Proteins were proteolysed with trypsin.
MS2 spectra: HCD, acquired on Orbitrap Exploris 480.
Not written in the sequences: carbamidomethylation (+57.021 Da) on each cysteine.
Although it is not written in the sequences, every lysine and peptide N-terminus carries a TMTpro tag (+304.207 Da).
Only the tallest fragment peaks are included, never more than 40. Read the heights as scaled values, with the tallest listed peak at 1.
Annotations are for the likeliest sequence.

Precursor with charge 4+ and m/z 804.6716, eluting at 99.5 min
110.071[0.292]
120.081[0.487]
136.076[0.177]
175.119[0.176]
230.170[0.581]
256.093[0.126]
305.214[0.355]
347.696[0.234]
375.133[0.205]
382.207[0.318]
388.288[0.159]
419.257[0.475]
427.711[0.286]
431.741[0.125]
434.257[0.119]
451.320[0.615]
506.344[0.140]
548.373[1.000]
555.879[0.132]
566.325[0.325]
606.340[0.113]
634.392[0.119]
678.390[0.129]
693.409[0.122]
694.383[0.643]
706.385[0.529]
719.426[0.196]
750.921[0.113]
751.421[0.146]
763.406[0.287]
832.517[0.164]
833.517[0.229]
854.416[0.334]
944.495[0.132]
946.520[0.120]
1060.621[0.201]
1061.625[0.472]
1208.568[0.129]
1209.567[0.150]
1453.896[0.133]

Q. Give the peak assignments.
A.
m/z 120.08: immonium F
m/z 136.08: immonium Y
m/z 305.21: tag ion
m/z 375.13: int(CVD)
m/z 419.26: b1
m/z 451.32: y1
m/z 506.34: y3++
m/z 555.88: y4++
m/z 566.33: b2
m/z 693.41: y6++
m/z 694.38: b3
m/z 750.92: y7++
m/z 751.42: y7++ isotope
m/z 854.42: b4
m/z 1208.57: b8-H2O
m/z 1209.57: b8-H2O isotope

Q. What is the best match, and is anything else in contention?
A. {"NFQCVDASVLNYDCDVQKK": "confident"}

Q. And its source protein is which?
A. Disintegrin and metalloproteinase domain-containing protein 9 (ADAM9, Q13443), residues 631 to 649.

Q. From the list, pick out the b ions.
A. b1, b2, b3 and b4.